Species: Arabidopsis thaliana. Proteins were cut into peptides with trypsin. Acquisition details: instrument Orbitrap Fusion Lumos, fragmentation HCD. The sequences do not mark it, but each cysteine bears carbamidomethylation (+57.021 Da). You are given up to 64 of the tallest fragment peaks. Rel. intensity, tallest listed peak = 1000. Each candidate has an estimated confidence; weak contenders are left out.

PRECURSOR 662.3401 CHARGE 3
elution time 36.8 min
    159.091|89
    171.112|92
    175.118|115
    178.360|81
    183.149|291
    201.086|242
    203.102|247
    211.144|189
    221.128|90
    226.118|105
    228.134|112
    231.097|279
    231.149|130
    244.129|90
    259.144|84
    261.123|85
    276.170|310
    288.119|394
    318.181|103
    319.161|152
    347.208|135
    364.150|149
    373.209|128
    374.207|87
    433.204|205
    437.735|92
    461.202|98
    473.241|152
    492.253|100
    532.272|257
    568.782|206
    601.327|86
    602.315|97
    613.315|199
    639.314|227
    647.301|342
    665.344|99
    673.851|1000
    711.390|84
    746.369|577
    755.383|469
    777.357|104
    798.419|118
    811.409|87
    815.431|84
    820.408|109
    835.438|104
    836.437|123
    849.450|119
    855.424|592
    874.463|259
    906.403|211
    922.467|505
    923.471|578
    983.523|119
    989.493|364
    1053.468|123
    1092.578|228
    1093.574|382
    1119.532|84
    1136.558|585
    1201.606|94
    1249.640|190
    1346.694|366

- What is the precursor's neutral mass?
  In daltons, 1983.998, from (m/z − 1.00728) × 3.

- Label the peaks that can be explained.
  - 319.16: y3 +GDK
- 433.20: y4 +N
- 532.27: y5 +V
- 647.30: y6 +D
- 746.37: y7 +V
- 874.46: y8 +K
- 437.74: y8^2+
- 989.49: y9 +D
- 1136.56: y10 +F
- 568.78: y10^2+
- 1249.64: y11 +I
- 1346.69: y12 +P
- 673.85: y12^2+
- 755.38: y13^2+ +Y
- 855.42: y15^2+ +AE
- 613.32: y16^3+ +K
- 276.17: b2 +FK
- 347.21: b3 +A
- 639.31: b5 +EY
- 849.45: b7 +PI
- 244.13: y2-H2O
- 1119.53: y10-NH3
- 665.34: y12-NH3^2+
- 259.14: b2-NH3
- 183.15: PI-CO internal
- 201.09: AE internal
- 211.14: PI internal
- 261.12: YP internal
- 364.15: AEY internal
- 374.21: YPI internal
- 461.20: AEYP internal
- 473.24: PIFD internal

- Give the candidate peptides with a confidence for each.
  FKAEYPIFDKVDVNGDK - confident